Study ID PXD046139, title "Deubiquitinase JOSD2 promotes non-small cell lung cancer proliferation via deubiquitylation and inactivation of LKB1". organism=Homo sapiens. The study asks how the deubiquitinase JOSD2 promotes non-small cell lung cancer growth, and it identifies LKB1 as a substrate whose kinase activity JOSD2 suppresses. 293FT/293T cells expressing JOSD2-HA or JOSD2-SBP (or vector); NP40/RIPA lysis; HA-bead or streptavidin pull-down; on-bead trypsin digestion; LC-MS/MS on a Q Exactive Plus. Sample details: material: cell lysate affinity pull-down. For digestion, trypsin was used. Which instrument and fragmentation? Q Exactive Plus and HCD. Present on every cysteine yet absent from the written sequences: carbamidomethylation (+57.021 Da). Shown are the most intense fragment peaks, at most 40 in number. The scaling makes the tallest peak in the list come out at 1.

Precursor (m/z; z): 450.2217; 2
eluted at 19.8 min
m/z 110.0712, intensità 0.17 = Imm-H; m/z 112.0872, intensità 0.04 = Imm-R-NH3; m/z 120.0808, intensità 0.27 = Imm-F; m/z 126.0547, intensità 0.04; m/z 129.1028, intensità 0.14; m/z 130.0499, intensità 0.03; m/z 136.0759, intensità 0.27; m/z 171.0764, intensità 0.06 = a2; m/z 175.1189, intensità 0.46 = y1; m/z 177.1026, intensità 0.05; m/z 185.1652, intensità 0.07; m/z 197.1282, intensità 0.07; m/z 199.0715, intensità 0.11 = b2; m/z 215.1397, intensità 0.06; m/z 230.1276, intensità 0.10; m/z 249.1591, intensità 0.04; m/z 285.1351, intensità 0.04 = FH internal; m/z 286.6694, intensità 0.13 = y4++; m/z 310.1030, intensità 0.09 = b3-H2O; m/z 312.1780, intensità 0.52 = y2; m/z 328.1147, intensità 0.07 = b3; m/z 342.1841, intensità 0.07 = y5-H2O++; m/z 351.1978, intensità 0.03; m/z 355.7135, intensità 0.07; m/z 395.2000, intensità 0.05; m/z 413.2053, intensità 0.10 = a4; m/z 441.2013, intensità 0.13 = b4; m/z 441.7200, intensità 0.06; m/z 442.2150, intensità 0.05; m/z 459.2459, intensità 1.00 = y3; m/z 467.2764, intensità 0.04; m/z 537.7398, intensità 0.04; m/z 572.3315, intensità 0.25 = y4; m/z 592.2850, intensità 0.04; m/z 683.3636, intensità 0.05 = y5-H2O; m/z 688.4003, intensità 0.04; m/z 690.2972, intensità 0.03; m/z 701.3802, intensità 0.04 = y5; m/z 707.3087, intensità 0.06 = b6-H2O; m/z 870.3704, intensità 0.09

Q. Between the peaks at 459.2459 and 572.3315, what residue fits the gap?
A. A difference of 113.0856 is observed; it matches leucine or isoleucine (L/I), residue mass 113.0841.

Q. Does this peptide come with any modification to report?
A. Yes, the peptide bears cyclisation to pyroglutamate on the N-terminus.

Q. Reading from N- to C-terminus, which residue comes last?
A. It is arginine (R).

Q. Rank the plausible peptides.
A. (pyro)-QSEIFHR
ID confidence: 0.99

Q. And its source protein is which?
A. 1-phosphatidylinositol 4,5-bisphosphate phosphodiesterase eta-1 (PLCH1, Q4KWH8), residues 77 to 83.

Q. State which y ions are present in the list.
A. y1, y2, y3, y4 and y5.